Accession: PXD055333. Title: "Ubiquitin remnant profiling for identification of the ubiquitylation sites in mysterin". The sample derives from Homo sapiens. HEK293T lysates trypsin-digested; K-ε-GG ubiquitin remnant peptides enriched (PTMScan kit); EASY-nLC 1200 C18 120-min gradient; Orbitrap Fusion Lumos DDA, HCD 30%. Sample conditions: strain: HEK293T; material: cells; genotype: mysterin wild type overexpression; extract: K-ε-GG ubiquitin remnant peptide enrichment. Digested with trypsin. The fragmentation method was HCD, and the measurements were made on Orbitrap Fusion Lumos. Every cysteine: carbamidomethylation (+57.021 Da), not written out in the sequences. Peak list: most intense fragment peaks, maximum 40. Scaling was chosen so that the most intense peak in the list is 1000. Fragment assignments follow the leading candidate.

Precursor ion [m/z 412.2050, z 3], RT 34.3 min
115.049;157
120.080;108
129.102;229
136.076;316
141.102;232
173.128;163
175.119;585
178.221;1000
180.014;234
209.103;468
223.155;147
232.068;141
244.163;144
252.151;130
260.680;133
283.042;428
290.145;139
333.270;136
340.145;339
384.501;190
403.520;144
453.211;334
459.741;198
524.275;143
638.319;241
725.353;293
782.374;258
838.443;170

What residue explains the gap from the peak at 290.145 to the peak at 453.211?
They sit 163.066 apart, and that matches tyrosine (Y) (residue mass 163.063).

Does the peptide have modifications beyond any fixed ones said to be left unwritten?
Yes, it carries a diglycine remnant of ubiquitin on K6.

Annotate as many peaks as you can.
* 175.119 = y1
* 290.145 = y2
* 453.211 = y3
* 782.374 = y5
* 340.145 = b3
* 136.076 = immonium Y

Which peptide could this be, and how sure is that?
MAHISK[GG]YDR (0.99)

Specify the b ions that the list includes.
b3.

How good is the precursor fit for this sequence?
By calculation the m/z is 412.2048, which means an error of +0.6 ppm.

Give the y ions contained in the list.
y1, y2, y3 and y5.

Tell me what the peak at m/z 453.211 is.
The ion y3 gives the peak at m/z 453.211; it corresponds to the last 3 residues (YDR), charge 1+.